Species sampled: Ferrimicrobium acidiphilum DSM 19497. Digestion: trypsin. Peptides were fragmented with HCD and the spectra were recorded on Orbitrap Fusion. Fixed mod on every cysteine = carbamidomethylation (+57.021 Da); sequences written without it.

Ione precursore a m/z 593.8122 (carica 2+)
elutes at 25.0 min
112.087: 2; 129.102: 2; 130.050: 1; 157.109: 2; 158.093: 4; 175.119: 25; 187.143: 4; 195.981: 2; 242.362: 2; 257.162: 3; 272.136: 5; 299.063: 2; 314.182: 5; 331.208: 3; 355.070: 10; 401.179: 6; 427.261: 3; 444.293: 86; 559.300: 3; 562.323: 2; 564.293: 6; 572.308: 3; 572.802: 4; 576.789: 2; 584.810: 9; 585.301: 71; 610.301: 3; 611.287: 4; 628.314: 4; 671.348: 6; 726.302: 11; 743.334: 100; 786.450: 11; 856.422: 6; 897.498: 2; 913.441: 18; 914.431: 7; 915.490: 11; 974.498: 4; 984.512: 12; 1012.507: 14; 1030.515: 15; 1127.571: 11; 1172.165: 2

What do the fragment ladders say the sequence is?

Taking the precursor at m/z 593.8122 with its charge of 2+, we get a neutral mass of 1185.610 Da.

Reading from the C-terminal end, the y series starts at water plus a proton (19.018):
y1 175.119: +156.101 = R
y? 331.208: +156.089 = possibly R, or G + V
y? 444.293: +113.085 = L/I
y? 786.450: +342.157 = a gap, not read here
y? 915.490: +129.040 = E
y? 1030.515: +115.025 = D
The gap from the last y ion to the whole peptide (MH+) is 156.10, which corresponds to R

b ladder as read from the N-terminus, with a proton (1.007) as the base:
b2 272.136: +271.129 = possibly D + R
b3 401.179: +129.043 = E
b? 743.334: +342.155 = a gap, not read here
b? 856.422: +113.088 = L/I
b? 913.441: +57.019 = G
b? 1012.507: +99.066 = V
MH+ minus water minus the last b ion: 156.10 = R

Sequence with mass gaps: RDE[342.155 Da]LGVR. L = Leu or Ile.

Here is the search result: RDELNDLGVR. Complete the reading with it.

342.155 Da is LND, whose residues add up to 342.154.
Peptide mass: 1185.610 Da (calculated).

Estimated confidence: confident
Identified fragments: 175.12 [y_1]; 331.21 [y_3]; 444.29 [y_4]; 786.45 [y_7]; 915.49 [y_8]; 1030.52 [y_9]; 272.14 [b_2]; 401.18 [b_3]; 743.33 [b_6]; 856.42 [b_7]; 913.44 [b_8]; 1012.51 [b_9]; 157.11 [y_1-H2O]; 158.09 [y_1-NH3]; 257.16 [y_2-NH3]; 314.18 [y_3-NH3]; 610.30 [b_5-H2O]; 726.30 [b_6-NH3]; 984.51 [a_9]; 584.81 [precursor-H2O++]; 585.30 [precursor-NH3++]; 112.09 [immonium R-NH3]